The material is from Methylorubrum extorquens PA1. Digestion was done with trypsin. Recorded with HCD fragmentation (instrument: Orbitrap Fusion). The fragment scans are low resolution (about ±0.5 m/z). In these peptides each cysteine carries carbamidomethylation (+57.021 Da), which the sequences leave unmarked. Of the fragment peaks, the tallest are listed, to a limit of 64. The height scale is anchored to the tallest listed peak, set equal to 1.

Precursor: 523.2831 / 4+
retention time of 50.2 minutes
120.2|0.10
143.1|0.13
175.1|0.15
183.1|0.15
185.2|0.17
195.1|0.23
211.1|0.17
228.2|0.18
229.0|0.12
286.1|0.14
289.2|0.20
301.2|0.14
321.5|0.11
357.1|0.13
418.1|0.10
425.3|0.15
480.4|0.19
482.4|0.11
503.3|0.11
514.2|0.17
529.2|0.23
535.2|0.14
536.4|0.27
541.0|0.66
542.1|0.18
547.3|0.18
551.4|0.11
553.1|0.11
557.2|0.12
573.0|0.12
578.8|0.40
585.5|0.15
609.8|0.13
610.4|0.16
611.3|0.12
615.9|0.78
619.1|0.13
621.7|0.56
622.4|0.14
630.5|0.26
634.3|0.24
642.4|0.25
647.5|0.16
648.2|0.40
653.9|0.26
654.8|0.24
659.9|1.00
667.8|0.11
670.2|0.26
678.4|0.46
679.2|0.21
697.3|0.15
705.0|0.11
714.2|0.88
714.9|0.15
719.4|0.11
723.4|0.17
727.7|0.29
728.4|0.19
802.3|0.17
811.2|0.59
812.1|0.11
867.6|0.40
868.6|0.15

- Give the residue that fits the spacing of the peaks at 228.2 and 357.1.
  With a residue mass of 129.0, glutamate (E) matches the gap of 128.9.

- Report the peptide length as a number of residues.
  It has 19 residues.

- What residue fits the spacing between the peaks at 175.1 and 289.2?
  They sit 114.1 apart, and that matches asparagine (N) (residue mass 114.0).

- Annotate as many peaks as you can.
  175.1 (y1), 289.2 (y2), 418.1 (y3), 630.5 (y5), 536.4 (y9(2+)), 678.4 (y12(2+)), 714.2 (y13(2+)), 811.2 (y15(2+)), 541.0 (y15(3+)), 867.6 (y16(2+)), 578.8 (y16(3+)), 659.9 (y18(3+)), 228.2 (b2), 357.1 (b3), 425.3 (b8(2+)), 211.1 (b2-NH3), 621.7 (y11(2+) or y17(3+))

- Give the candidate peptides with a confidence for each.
  LNELGHANGIGRLDLVENR
ID confidence: 99%

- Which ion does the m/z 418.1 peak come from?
  Assignment for m/z 418.1: y3, i.e. the last 3 residues (ENR), charge 1+.

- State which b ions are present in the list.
  b2, b3 and b8.

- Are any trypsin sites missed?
  1 (after R12).